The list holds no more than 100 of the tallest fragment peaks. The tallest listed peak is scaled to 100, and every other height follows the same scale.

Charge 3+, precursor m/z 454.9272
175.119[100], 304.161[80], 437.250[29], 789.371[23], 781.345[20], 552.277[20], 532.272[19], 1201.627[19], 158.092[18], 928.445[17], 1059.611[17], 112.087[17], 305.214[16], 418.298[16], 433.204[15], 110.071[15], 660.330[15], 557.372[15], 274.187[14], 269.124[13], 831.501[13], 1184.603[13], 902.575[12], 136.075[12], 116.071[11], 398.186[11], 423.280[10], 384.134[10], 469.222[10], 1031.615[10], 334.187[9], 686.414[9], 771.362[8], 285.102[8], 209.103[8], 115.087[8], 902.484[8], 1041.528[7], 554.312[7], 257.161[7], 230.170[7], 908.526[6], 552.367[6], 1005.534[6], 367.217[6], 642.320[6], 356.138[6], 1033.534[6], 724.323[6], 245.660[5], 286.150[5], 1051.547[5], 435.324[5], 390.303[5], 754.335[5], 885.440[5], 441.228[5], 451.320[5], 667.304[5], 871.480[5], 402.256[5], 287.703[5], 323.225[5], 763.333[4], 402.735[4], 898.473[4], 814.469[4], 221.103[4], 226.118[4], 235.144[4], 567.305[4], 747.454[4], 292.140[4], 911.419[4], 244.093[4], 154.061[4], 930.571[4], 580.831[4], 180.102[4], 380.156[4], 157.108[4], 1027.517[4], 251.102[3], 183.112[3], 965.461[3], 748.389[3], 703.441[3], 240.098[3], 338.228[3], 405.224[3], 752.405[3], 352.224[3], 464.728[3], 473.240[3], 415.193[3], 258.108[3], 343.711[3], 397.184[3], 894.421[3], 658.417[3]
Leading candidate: [TMTpro]-LREQVEER
Assignment confidence: 0.99
Alternative assignments: none
Chemical formula: C51[13C]7H100N16[15N]2O19 | Calculated monoisotopic mass: 1361.7588 Da | Intensity explained: 51% | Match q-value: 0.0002 | Protein: Nucleolar protein 56 (Nop56, Q9D6Z1) | Residues: 397-404 | Protein's organism: Mus musculus | Stretches of unproven order: none
Annotated peaks: 175.119: y1, 304.161: y2, 433.204: y3, 532.272: y4, 660.330: y5, 789.371: y6, 473.240: y7++, 418.298: b1, 287.703: b2++, 703.441: b3, 352.224: b3++, 831.501: b4, 930.571: b5, 1059.611: b6, 157.108: y1-H2O, 158.092: y1-NH3, 286.150: y2-H2O, 415.193: y3-H2O, 642.320: y5-H2O, 771.362: y6-H2O, 928.445: y7-NH3, 464.728: y7-NH3++, 557.372: b2-NH3, 686.414: b3-NH3, 343.711: b3-NH3++, 814.469: b4-NH3, 390.303: a1, 902.575: a5, 1031.615: a6, 240.098: internal EQ-H2O, 258.108: internal EQ, 112.087: imm. R-NH3, 305.214: tag ion

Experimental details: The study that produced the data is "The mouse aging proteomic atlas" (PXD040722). This one is from Mus musculus. The sample: strain: C57BL/6J; genotype: wild type; mixed in run: ages 6, 15, 24 and 30 months. Digestion was done with trypsin. For these measurements the instrument was Orbitrap Fusion Lumos.